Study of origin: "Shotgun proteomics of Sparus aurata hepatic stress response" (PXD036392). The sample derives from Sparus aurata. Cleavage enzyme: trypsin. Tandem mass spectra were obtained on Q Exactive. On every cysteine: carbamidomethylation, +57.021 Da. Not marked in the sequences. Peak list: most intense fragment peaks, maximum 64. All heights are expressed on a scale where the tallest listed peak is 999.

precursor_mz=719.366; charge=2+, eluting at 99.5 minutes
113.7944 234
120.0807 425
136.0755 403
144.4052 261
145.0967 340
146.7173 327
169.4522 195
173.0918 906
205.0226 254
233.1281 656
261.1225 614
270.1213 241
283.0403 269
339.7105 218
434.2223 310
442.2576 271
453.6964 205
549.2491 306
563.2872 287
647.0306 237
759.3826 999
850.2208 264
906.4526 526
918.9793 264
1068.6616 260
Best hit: TAVPYFPLN[Deamidated]GETK
ID confidence: very likely
Modified residues: deamidation on N9 | Formula: C67H100N14O21 | Calculated monoisotopic mass: 1436.7187 Da | Intensity explained: 59% | Backbone bonds with an ion: 5 of 12 | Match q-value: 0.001 | Observed mass: 1436.717 Da | Order taken from the database: T1-A2, V3-Y5, P7-L8, G10-K13
Fragment annotation: 120.0807 imm. F; 136.0755 imm. Y; 145.0967 a2; 173.0918 b2; 233.1281 internal PY-CO; 261.1225 internal PY; 434.2223 y4; 549.2491 y5; 759.3826 y7; 906.4526 y8